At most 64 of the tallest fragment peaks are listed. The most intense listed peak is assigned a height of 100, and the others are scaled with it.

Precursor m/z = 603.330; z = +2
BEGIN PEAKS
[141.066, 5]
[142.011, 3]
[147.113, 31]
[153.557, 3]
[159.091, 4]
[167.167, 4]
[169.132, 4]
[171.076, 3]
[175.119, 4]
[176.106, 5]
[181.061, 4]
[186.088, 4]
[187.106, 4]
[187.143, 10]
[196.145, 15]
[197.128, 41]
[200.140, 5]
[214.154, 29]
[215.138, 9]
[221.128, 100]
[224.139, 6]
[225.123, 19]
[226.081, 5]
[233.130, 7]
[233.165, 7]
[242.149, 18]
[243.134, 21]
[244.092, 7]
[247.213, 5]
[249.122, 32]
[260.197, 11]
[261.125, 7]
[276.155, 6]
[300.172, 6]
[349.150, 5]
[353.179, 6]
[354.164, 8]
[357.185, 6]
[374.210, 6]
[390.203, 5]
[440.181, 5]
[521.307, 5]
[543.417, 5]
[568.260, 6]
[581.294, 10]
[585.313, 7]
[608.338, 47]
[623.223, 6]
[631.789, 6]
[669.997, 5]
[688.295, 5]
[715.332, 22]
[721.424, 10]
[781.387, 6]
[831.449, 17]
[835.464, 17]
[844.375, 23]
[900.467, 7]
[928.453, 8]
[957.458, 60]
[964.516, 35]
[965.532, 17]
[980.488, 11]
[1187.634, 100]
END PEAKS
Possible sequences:
1. QLENLSNFIK (confidence 0.99)
Modifications: none
Chemical formula: C54H88N14O17
Explained intensity: 29%
Cleavages seen: 7 of 9
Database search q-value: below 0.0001
Source protein: Calponin-2 (CNN2, Q99439)
Residues: 84-93
Taxon: Homo sapiens
Measured neutral mass: 1204.645 Da
Order not fixed by the main ion series: Q1-L2, N7-F8
Fragment assignments:
BEGIN PEAKS
[141.066, 5] [?]
[142.011, 3] [?]
[147.113, 31] [y1]
[153.557, 3] [?]
[159.091, 4] [?]
[167.167, 4] [?]
[169.132, 4] [?]
[171.076, 3] [?]
[175.119, 4] [?]
[176.106, 5] [?]
[181.061, 4] [?]
[186.088, 4] [?]
[187.106, 4] [?]
[187.143, 10] [?]
[196.145, 15] [?]
[197.128, 41] [?]
[200.140, 5] [?]
[214.154, 29] [a2]
[215.138, 9] [?]
[221.128, 100] [?]
[224.139, 6] [b2-H2O]
[225.123, 19] [b2-NH3]
[226.081, 5] [?]
[233.130, 7] [?]
[233.165, 7] [?]
[242.149, 18] [b2]
[243.134, 21] [?]
[244.092, 7] [?]
[247.213, 5] [?]
[249.122, 32] [?]
[260.197, 11] [y2]
[261.125, 7] [?]
[276.155, 6] [?]
[300.172, 6] [?]
[349.150, 5] [int(SNF)]
[353.179, 6] [b3-H2O]
[354.164, 8] [b3-NH3]
[357.185, 6] [?]
[374.210, 6] [?]
[390.203, 5] [?]
[440.181, 5] [?]
[521.307, 5] [y4]
[543.417, 5] [?]
[568.260, 6] [?]
[581.294, 10] [b5-NH3]
[585.313, 7] [?]
[608.338, 47] [y5]
[623.223, 6] [?]
[631.789, 6] [?]
[669.997, 5] [?]
[688.295, 5] [?]
[715.332, 22] [?]
[721.424, 10] [y6]
[781.387, 6] [b7-H2O]
[831.449, 17] [?]
[835.464, 17] [y7]
[844.375, 23] [?]
[900.467, 7] [?]
[928.453, 8] [b8-H2O]
[957.458, 60] [?]
[964.516, 35] [y8]
[965.532, 17] [?]
[980.488, 11] [?]
[1187.634, 100] [?]
END PEAKS

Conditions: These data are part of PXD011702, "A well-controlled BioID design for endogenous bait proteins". Sample species: Homo sapiens. Conditions of this sample: strain: HCT116; material: cells; treatment: doxorubicin and biotin; dose: doxorubicin 1 µM; biotin 50 µM; time: 24 h; medium: McCoy's 5A with dialyzed FBS; extract: streptavidin enrichment of biotinylated proteins. Peptides were produced with trypsin as the protease. Instrument used: Q Exactive. The peak lists were processed by MaxQuant, which moves fragments of known charge to their 1+ m/z.